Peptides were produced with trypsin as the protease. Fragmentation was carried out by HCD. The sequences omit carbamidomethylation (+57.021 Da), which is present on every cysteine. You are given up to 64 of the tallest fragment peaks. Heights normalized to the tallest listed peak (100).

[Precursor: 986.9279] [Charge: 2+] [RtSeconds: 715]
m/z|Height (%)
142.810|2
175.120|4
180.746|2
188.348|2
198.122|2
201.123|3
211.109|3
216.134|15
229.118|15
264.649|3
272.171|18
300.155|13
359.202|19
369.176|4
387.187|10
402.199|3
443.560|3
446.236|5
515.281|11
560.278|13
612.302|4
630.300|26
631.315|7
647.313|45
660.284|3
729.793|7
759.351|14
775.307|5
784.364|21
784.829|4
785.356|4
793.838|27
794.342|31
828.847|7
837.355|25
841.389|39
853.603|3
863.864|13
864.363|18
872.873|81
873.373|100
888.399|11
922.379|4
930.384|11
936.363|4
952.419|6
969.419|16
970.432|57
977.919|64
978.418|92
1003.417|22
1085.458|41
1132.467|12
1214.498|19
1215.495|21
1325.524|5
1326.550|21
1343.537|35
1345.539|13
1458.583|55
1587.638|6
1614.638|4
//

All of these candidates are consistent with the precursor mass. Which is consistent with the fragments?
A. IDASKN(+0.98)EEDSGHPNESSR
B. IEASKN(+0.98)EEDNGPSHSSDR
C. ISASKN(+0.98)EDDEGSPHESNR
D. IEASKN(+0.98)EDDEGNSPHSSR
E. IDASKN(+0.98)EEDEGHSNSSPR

Selected: E, IDASKN(+0.98)EEDEGHSNSSPR. How many b and y ions match? 19 for A, 3 for B, 4 for C, 9 for D and 29 for E.

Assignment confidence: very strong, 99%
Ion assignments:
- 873.373: y16++ isotope
- 978.418: prec-NH3++
- 872.873: y16++
- 977.919: prec-H2O++
- 970.432: y9+
- 1458.583: y13+
- 647.313: y6+
- 1085.458: y10+
- 841.389: y8+
- 1343.537: y12+
- 794.342: y14++ isotope
- 793.838: y14++
- 630.300: b6+
- 837.355: y15++
- 1003.417: b9+
- 1326.550: b12+
- 1215.495: y11+ isotope
- 784.364: y7+
- 1214.498: y11+
- 359.202: y3+
- 864.363: y16-NH3++
- 272.171: y2+
- 229.118: b2+
- 216.134: SK internal
- 759.351: b7+
- 560.278: y5+
- 863.864: y16-H2O++
- 300.155: b3+
- 1132.467: b10+
- 930.384: y17++
- 888.399: b8+
- 515.281: b5+
- 387.187: b4+
- 729.793: y13++
- 828.847: y15-NH3++
- 952.419: y9-H2O+
- 1325.524: y12-H2O+
- 446.236: y4+
- 612.302: b6-H2O+
- 784.829: y14-H2O++
- 1614.638: b15+
- 369.176: b4-H2O+
- 175.120: y1+
- 402.199: DASK internal
- 211.109: b2-H2O+
- 201.123: a2+
- 198.122: SK-H2O internal